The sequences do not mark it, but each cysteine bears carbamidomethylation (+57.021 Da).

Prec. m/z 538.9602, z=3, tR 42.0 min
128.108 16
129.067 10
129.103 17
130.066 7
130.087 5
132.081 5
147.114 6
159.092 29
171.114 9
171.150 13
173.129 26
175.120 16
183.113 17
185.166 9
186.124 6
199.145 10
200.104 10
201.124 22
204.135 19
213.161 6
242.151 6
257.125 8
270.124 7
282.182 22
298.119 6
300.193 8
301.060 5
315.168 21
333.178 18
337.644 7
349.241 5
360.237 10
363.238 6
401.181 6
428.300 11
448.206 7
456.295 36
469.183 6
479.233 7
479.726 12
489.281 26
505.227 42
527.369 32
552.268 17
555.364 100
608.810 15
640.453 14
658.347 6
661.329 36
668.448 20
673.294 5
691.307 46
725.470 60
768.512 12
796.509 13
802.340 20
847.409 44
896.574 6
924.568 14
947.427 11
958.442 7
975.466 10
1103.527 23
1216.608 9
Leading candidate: RVTVVLGAQWGDEGK
Probability: 0.99
Mods: none; Formula: C71H115N21O22; Theoretical neutral mass: 1613.8526 Da; Mass error: +3.8 ppm; Order not fixed by the main ion series: R1-V4
Fragment annotation:
- 129.07: internal GA
- 129.10: y1-H2O
- 130.09: y1-NH3
- 147.11: y1
- 159.09: Imm-W
- 171.11: internal LG
- 171.15: internal VV-CO
- 173.13: internal VT-CO
- 183.11: internal VT-H2O
- 185.17: internal VL-CO
- 186.12: y2-H2O
- 199.15: internal VV
- 200.10: internal AQ
- 201.12: internal VT
- 204.14: y2
- 213.16: internal VL
- 242.15: internal LGA
- 257.13: internal GAQ
- 282.18: internal VTV-H2O
- 300.19: internal VTV
- 315.17: y3-H2O
- 333.18: y3
- 337.64: y6-NH3++
- 363.24: b7++
- 401.18: y7-H2O++
- 428.30: a4
- 448.21: y4
- 456.30: b4
- 505.23: y5
- 527.37: a5
- 555.36: b5
- 640.45: a6
- 668.45: b6
- 673.29: y6-H2O
- 691.31: y6
- 725.47: b7
- 768.51: a8
- 796.51: b8
- 802.34: y7-NH3
- 896.57: a9
- 924.57: b9
- 947.43: y9

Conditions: The specimen is from Homo sapiens. Fragmented by HCD.